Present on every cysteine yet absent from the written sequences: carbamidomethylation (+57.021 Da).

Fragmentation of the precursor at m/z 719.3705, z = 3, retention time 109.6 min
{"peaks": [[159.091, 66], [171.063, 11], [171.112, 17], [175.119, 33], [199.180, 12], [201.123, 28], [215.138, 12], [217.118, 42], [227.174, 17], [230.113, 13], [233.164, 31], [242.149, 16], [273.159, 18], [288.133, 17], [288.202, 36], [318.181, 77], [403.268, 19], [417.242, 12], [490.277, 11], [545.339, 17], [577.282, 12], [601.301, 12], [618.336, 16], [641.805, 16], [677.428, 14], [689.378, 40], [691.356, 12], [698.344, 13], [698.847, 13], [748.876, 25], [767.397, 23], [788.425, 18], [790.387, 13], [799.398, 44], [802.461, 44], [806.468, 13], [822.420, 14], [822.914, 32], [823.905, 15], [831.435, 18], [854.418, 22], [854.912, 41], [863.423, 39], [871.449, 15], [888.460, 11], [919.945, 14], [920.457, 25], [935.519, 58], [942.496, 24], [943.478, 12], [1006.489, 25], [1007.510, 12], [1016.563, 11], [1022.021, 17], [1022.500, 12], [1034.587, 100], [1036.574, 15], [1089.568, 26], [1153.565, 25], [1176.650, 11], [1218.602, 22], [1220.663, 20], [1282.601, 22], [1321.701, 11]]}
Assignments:
mz,ion
175.119,y1 +R
288.202,y2 +L
417.242,y3 +E
545.339,y4 +K
788.425,y6 +QD
1006.489,y8 +AM[Oxidation]
1153.565,y9 +F
577.282,y9++
1282.601,y10 +E
641.805,y10++
698.344,y11++ +L
748.876,y12++ +T
799.398,y13++ +T
863.423,y14++ +Q
1022.021,y17++ +GFI
171.112,b2 +LG
318.181,b3 +F
942.496,y8-CH4SO
1089.568,y9-CH4SO
1218.602,y10-CH4SO
767.397,y13-CH4SO++
790.387,y13-H2O++
854.418,y14-H2O++
854.912,y14-NH3++
698.847,y11++ isotope
Call: LGFIQTTLEFAM[Oxidation]QDKELR
Posterior probability: 0.99
Mods: oxidation on M12 | Formula: C96H154N24O30S | Calculated mass: 2155.0983 Da | Mass error: -4.0 ppm | Cleavages seen: 15 of 17 | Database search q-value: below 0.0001 | Protein: UTP--glucose-1-phosphate uridylyltransferase (BATR1942_15735, A0ABM5M1Q4) | Observed mass: 2155.090 Da | Residues the ladder does not order: A11-M12, Q13-D14

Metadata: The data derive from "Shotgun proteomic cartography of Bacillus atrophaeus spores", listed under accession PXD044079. The biological material was derived from Bacillus atrophaeus ATCC 9372. Recorded for this sample: strain: ATCC 9372; material: spores; extract: SDS-PAGE single band, trypsin digest. Enzyme used for proteolysis: trypsin. The instrument in this experiment was Q Exactive HF.